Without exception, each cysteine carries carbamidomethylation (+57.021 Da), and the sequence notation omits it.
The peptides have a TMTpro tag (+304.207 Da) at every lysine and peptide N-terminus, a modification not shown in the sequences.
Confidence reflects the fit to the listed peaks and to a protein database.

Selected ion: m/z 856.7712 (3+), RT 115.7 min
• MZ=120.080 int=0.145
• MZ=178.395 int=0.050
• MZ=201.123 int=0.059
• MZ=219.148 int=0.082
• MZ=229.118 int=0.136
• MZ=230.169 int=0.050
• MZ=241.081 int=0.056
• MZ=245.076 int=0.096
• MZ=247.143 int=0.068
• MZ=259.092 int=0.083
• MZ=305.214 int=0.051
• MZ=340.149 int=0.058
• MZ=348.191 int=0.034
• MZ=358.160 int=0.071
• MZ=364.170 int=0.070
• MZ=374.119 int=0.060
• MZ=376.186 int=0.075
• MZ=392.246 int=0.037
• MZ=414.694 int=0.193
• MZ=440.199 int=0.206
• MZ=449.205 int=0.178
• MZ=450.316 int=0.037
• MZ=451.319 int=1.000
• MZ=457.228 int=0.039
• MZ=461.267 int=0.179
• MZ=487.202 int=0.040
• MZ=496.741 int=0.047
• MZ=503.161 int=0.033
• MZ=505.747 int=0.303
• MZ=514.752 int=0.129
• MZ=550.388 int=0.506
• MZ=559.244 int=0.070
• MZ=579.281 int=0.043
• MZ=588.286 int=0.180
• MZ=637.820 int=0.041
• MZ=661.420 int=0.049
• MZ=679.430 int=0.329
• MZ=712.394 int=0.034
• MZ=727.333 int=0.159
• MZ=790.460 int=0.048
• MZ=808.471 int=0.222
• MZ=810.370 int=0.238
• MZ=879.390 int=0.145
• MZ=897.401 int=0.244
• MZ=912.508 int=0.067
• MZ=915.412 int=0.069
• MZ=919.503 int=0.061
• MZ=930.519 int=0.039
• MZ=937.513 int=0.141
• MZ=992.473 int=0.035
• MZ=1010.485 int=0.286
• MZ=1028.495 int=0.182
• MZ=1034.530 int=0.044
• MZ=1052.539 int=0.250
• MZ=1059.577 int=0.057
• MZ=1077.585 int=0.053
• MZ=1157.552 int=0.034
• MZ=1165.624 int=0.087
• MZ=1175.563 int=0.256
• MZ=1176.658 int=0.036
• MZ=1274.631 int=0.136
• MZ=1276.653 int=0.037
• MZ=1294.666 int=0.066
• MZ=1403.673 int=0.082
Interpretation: SS[Phospho]PATSLFVELDEEEVK, 98%
Modified residues: phosphorylation on S2; Molecular formula: C98[13C]14H181N20[15N]4O41P; Share of listed intensity explained: 77%; Bonds covered: 14 of 16
Ions assigned:
• MZ=120.080 int=0.145 id=imm F
• MZ=178.395 int=0.050 id=n/a
• MZ=201.123 int=0.059 id=internal SL
• MZ=219.148 int=0.082 id=internal FV-CO
• MZ=229.118 int=0.136 id=internal VE
• MZ=230.169 int=0.050 id=n/a
• MZ=241.081 int=0.056 id=internal EE-H2O
• MZ=245.076 int=0.096 id=internal DE
• MZ=247.143 int=0.068 id=internal FV
• MZ=259.092 int=0.083 id=internal EE
• MZ=305.214 int=0.051 id=tag ion
• MZ=340.149 int=0.058 id=internal ELD-H2O
• MZ=348.191 int=0.034 id=internal SLF
• MZ=358.160 int=0.071 id=internal ELD
• MZ=364.170 int=0.070 id=n/a
• MZ=374.119 int=0.060 id=internal DEE
• MZ=376.186 int=0.075 id=internal FVE
• MZ=392.246 int=0.037 id=b1
• MZ=414.694 int=0.193 id=n/a
• MZ=440.199 int=0.206 id=n/a
• MZ=449.205 int=0.178 id=n/a
• MZ=450.316 int=0.037 id=n/a
• MZ=451.319 int=1.000 id=y1
• MZ=457.228 int=0.039 id=internal VELD
• MZ=461.267 int=0.179 id=b2-H3PO4
• MZ=487.202 int=0.040 id=internal ELDE
• MZ=496.741 int=0.047 id=n/a
• MZ=503.161 int=0.033 id=internal DEEE
• MZ=505.747 int=0.303 id=n/a
• MZ=514.752 int=0.129 id=n/a
• MZ=550.388 int=0.506 id=y2
• MZ=559.244 int=0.070 id=b2
• MZ=579.281 int=0.043 id=n/a
• MZ=588.286 int=0.180 id=n/a
• MZ=637.820 int=0.041 id=n/a
• MZ=661.420 int=0.049 id=y3-H2O
• MZ=679.430 int=0.329 id=y3
• MZ=712.394 int=0.034 id=n/a
• MZ=727.333 int=0.159 id=b4
• MZ=790.460 int=0.048 id=y4-H2O
• MZ=808.471 int=0.222 id=y4
• MZ=810.370 int=0.238 id=b5-H2O
• MZ=879.390 int=0.145 id=n/a
• MZ=897.401 int=0.244 id=b6-H2O
• MZ=912.508 int=0.067 id=n/a
• MZ=915.412 int=0.069 id=b6
• MZ=919.503 int=0.061 id=y5-H2O
• MZ=930.519 int=0.039 id=b7-H3PO4
• MZ=937.513 int=0.141 id=y5
• MZ=992.473 int=0.035 id=n/a
• MZ=1010.485 int=0.286 id=b7-H2O
• MZ=1028.495 int=0.182 id=b7
• MZ=1034.530 int=0.044 id=y6-H2O
• MZ=1052.539 int=0.250 id=y6
• MZ=1059.577 int=0.057 id=n/a
• MZ=1077.585 int=0.053 id=b8-H3PO4
• MZ=1157.552 int=0.034 id=b8-H2O
• MZ=1165.624 int=0.087 id=y7
• MZ=1175.563 int=0.256 id=b8
• MZ=1176.658 int=0.036 id=b9-H3PO4
• MZ=1274.631 int=0.136 id=b9
• MZ=1276.653 int=0.037 id=y8-H2O
• MZ=1294.666 int=0.066 id=y8
• MZ=1403.673 int=0.082 id=b10

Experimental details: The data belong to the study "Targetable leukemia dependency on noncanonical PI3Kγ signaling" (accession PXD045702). The origin of the sample is Homo sapiens. Urea lysis, reduction/alkylation, LysC/trypsin digestion, TMTpro-18plex labelling, Fe-NTA phosphopeptide enrichment (mini-phos), StageTip desalting; nanoLC on Accucore C18 column, Orbitrap Fusion Lumos with FAIMSpro, high-resolution MS2. Sample conditions: extract: phosphopeptide enrichment (Fe-NTA). Proteolysis was carried out with trypsin. Acquisition: HCD on Orbitrap Fusion Lumos.